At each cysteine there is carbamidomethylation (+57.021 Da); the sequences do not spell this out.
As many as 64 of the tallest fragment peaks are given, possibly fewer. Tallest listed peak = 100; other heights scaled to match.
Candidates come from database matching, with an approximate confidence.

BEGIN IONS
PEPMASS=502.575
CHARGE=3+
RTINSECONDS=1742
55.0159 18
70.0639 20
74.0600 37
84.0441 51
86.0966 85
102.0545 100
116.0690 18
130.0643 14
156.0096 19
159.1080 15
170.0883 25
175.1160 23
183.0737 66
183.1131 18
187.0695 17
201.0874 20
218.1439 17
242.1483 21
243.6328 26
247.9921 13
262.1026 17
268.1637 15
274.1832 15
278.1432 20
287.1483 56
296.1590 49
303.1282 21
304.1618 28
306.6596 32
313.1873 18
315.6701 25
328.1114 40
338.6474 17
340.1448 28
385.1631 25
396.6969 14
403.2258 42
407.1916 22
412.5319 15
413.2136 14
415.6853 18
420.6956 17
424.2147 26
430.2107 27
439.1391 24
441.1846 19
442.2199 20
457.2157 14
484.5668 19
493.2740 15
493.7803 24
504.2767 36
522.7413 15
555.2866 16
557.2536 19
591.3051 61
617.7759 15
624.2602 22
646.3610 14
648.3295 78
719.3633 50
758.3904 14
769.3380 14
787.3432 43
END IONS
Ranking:
1) EALQDTEAGSTVER (99%)
Molecular formula: C60H100N18O27
Monoisotopic mass: 1504.7005 Da
Matched intensity: 54%
Cleavages seen: 9 of 13
From protein: 4Fe-4S dicluster domain-containing protein (hdrD, I3R150)
Precursor neutral mass: 1504.703 Da
Assignments:
  175.12 y(1)
  304.16 y(2)
  403.23 y(3)
  504.28 y(4)
  591.31 y(5)
  296.16 y(5)^2
  648.33 y(6)
  719.36 y(7)
  201.09 b(2)
  557.25 b(5)
  787.34 b(7)
  243.63 y(4)-H2O^2
  287.15 y(5)-H2O^2
  183.07 b(2)-H2O
  424.21 b(4)-H2O
  769.34 b(7)-H2O
  102.05 a(1)
  242.15 int LQ
  313.19 int ALQ
  74.06 T immonium
  84.04 E-H2O immonium
  86.10 L/I immonium

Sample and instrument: Organism: Haloferax mediterranei ATCC 33500. Sample conditions: strain: R-4 (ATCC 33500); material: membrane fraction (detergent micelles); genotype: wild type; treatment: anaerobic with 50 mM nitrate (denitrifying); time: 6 days anaerobic incubation; medium: 20% salt water with 0.5% yeast extract; extract: Triton X-100 solubilised membrane proteins; method: reversed-phase peptide LC, positive ESI QTOF, Auto MS/MS. Digestion enzyme: trypsin. Fragmented using CID.